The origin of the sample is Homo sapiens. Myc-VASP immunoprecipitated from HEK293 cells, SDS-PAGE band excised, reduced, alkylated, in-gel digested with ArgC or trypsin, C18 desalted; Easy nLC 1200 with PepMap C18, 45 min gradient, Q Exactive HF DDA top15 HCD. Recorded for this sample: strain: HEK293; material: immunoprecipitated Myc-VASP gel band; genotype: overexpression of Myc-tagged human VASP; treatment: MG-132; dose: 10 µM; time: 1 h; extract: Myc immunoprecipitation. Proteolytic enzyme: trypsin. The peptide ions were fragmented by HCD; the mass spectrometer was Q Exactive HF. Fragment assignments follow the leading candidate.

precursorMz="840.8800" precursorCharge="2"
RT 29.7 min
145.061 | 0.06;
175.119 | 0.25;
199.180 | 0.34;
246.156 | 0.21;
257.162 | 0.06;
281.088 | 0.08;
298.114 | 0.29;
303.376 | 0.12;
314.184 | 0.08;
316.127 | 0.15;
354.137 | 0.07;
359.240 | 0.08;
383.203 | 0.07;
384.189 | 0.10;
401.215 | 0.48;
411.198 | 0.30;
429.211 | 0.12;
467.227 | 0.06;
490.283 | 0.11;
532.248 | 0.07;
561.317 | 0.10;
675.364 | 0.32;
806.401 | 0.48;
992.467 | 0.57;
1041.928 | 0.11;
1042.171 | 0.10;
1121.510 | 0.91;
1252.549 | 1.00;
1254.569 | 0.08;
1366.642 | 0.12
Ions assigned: 145.06 -> b2 | 175.12 -> y1 | 246.16 -> y2 | 298.11 -> b5-H2O | 316.13 -> b5 | 359.24 -> y3 | 401.22 -> a6 | 411.20 -> b6-H2O | 429.21 -> b6 | 490.28 -> y4 | 561.32 -> y5 | 675.36 -> y6 | 806.40 -> y7 | 992.47 -> y8 | 1121.51 -> y9 | 1252.55 -> y10
Peptide: SGGGGLMEE[Carbamidomethyl]MNAMLAR
Reliability: fair